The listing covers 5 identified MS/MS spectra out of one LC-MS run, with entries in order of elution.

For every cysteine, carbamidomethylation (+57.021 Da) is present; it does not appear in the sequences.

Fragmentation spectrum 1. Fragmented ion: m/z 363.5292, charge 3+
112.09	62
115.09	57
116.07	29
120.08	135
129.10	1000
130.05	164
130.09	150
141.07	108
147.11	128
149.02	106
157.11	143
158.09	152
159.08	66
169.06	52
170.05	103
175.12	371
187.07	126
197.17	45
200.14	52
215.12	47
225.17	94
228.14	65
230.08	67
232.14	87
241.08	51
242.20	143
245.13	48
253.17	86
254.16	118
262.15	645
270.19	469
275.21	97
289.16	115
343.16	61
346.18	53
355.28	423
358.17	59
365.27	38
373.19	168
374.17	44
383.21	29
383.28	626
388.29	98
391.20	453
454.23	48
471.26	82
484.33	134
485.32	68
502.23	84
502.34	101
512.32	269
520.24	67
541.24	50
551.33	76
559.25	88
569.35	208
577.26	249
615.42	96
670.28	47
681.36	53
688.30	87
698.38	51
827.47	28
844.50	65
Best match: RLLEGEESR, probability 99%
Bonds covered: 7 of 8
Fragment ions:
ion	m/z
y2	262.15
b3	383.28
b2	270.19
y3	391.20
a3	355.28
y1	175.12
b4	512.32
y5	577.26
b5	569.35
y3-H2O	373.19
y1-NH3	158.09
y1-H2O	157.11
a2	242.20
a4	484.33
int(EG)	187.07
y5-H2O	559.25
y6-H2O	688.30
b2-NH3	253.17
y4-H2O	502.23
b5-H2O	551.33
y4	520.24
int(EG-CO)	159.08
Imm-R-NH3	112.09
b6-NH3	681.36
int(EG-H2O)	169.06
b6	698.38
y2-NH3	245.13
y3-NH3	374.17
b3-H2O	365.27

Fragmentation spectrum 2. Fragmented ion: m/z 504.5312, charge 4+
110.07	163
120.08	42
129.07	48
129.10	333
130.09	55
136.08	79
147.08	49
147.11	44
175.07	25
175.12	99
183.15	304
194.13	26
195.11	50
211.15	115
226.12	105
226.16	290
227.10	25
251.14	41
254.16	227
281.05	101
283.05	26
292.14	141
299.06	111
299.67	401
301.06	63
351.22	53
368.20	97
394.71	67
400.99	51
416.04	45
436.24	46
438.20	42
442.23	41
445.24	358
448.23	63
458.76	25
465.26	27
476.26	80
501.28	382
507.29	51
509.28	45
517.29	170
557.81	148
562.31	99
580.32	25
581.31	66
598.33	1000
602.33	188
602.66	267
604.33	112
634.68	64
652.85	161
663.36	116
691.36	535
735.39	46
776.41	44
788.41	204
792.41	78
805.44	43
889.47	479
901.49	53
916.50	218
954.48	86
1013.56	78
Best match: LPPRPGGPEPKPGHPPQTR, probability 99%
Bonds covered: 11 of 18
Fragment ions:
ion	m/z
y5	598.33
y8	889.47
y5^2	299.67
y4	501.28
y8^2	445.24
a2	183.15
int(PK)	226.16
y17^3 isotope	602.66
int(PR)	254.16
y17^3	602.33
int(PKPGH)	517.29
Imm-H	110.07
y10^2	557.81
int(PGH)	292.14
b2	211.15
int(PQ)	226.12
y1	175.12
int(PPRPGG)	562.31
y6^2	368.20
y18^4	476.26
y7	792.41
y5-NH3	581.31
y18^3	634.68
int(PPR)	351.22
b9	901.49
int(PP)	195.11
y6	735.39
y8-H2O^2	436.24
y9^2	509.28
y15^2	776.41
int(PGGPE)	438.20
y4^2	251.14
int(PRPGG)	465.26
int(PE)	227.10

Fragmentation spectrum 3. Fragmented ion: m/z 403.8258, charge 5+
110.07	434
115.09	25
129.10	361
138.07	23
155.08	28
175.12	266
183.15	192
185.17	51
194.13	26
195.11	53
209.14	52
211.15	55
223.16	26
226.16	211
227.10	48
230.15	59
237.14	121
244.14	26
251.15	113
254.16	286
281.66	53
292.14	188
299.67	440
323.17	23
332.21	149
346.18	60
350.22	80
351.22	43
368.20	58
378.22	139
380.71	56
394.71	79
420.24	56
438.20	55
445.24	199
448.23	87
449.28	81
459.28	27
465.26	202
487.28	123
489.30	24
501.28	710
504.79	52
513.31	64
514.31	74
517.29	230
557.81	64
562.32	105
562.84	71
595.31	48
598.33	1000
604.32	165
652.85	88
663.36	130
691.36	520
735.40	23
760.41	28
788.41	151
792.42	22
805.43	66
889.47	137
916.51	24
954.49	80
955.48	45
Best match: LPPRPGGPEPKPGHPPQTR, probability 90%
Bonds covered: 8 of 18
Fragment ions:
ion	m/z
y5	598.33
y4	501.28
y5^2	299.67
Imm-H	110.07
int(PR)	254.16
y1	175.12
int(PKPGH)	517.29
int(PK)	226.16
int(PRPGG)	465.26
y8^2	445.24
a2	183.15
int(PGH)	292.14
b8-NH3^2	378.22
y8	889.47
y4^2	251.15
int(PPRPGG)	562.32
y10^2	557.81
y6^2	368.20
int(KPGH)	420.24
b2	211.15
int(PGGPE)	438.20
int(PP)	195.11
int(PE)	227.10
int(PPR)	351.22
int(PG)	155.08
int(PPQ)	323.17
y6	735.40
y7	792.42

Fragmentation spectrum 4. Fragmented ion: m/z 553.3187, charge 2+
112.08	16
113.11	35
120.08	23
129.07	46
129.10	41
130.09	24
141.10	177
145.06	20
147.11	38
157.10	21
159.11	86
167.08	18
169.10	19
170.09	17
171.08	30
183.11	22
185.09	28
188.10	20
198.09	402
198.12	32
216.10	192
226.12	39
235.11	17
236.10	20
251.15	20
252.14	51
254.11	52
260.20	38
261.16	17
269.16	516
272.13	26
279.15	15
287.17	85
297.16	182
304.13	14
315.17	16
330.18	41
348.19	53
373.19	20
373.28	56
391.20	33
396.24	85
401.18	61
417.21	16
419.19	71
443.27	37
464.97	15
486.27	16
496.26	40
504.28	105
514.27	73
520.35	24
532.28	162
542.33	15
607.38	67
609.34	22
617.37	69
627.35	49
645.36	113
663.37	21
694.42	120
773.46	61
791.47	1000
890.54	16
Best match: AGSVPSSFLLK, probability 99%
Bonds covered: 9 of 10
Fragment ions:
ion	m/z
y7	791.47
b3-H2O	198.09
b3	216.10
b4-H2O	297.16
int(PSSFL)	532.28
y6	694.42
int(PSSFLL)	645.36
y7^2	396.24
a4	287.17
int(PSSF)	419.19
y5	607.38
y7-H2O	773.46
y3	373.28
int(SFL)	348.19
int(PSS-H2O)	254.11
b2	129.07
y1-H2O	129.10
int(SFL-H2O)	330.18
y2	260.20
y1	147.11
int(PS)	185.09
int(PSS)	272.13
y4	520.35
y1-NH3	130.09
Imm-F	120.08
int(PS-CO)	157.10
a3	188.10
int(GS)	145.06
int(PS-H2O)	167.08
int(SF)	235.11
int(FL)	261.16
b4	315.17
y8	890.54

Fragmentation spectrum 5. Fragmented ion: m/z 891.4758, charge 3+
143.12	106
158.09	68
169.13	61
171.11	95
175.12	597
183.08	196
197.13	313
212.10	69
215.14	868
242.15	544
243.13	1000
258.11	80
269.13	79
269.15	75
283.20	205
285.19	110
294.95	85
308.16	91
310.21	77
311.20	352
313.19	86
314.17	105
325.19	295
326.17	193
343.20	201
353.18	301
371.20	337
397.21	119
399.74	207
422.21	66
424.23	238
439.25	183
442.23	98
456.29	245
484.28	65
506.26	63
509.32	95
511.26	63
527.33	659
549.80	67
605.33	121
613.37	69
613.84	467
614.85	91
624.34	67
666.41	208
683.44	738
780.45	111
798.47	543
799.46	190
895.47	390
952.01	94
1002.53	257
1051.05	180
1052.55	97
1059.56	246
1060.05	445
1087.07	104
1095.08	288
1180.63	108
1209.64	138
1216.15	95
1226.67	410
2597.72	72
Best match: LEAGLANTITSFIDKGQDDRGPVVR, probability 99%
Bonds covered: 14 of 24
Fragment ions:
ion	m/z
b2	243.13
a2	215.14
y6	683.44
y5	527.33
y1	175.12
int(AGL)	242.15
y7	798.47
y11^2	613.84
y11	1226.67
y16^2	895.47
b4	371.20
int(PV)	197.13
b4-H2O	353.18
y20^2	1095.08
y18^2	1002.53
y19^2	1059.56
a5	456.29
y6-NH3	666.41
y7^2	399.74
a4	343.20
y19-NH3^2	1051.05
y11-NH3	1209.64
y11-NH3^2	605.33
y7-H2O	780.45
int(GL-CO)	143.12
b3	314.17
int(GL)	171.11
y17^2	952.01
int(AGLA)	313.19
int(EAG)	258.11
y1-NH3	158.09
y10^2	549.80
b5	484.28
int(PV-CO)	169.13

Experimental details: This one is from Homo sapiens. Proteolysis was carried out with trypsin. For these spectra the fragmentation method was HCD.